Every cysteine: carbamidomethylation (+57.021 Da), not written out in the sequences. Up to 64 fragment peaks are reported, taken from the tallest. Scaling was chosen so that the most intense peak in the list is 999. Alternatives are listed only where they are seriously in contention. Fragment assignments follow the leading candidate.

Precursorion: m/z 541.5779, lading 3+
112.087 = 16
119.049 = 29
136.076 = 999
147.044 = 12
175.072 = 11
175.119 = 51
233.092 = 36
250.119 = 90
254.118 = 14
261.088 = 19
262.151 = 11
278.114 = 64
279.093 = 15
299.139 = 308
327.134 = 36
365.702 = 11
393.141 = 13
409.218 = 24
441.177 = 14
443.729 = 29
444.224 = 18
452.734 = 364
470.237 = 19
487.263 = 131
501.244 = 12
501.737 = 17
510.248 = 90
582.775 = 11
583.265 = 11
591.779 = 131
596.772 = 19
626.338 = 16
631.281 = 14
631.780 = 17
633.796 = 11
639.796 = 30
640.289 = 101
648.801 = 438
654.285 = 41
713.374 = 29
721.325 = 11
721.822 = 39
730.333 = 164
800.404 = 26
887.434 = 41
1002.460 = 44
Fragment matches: y1 +R 175.12, y2 +S 262.15, y4 +PQ 487.26, y6²⁺ +SR 365.70, y7²⁺ +S 409.22, y8²⁺ +S 452.73, y9²⁺ +D 510.25, y10²⁺ +Y 591.78, y11²⁺ +N 648.80, y12²⁺ +Y 730.33, b2 +YY 327.13, b3 +N 441.18, y4-NH3 470.24, y5-NH3 626.34, y6-NH3 713.37, y7-NH3 800.40, y8-NH3 887.43, y8-H2O²⁺ 443.73, y8-NH3²⁺ 444.22, y9-NH3 1002.46, y9-H2O²⁺ 501.24, y9-NH3²⁺ 501.74, y10-H2O²⁺ 582.78, y10-NH3²⁺ 583.27, y11-H2O²⁺ 639.80, y11-NH3²⁺ 640.29, y12-H2O²⁺ 721.33, y12-NH3²⁺ 721.82, a2 299.14, SS internal 175.07, YN-CO internal 250.12, YN internal 278.11, NYD internal 393.14, imm(R-NH3) 112.09, imm(Y) 136.08
Sequence: YYNYDSSSRPQSR
Confidence: very strong, 99%
Mods: none; Chemical formula: C69H99N21O25; Explained intensity: 94%; Order not shown by the fragments: S8-R9, P10-Q11

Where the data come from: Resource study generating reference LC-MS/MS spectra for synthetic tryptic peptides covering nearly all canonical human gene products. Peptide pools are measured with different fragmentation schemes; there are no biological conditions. Precursor fragmentation: HCD. Source: synthetic peptides.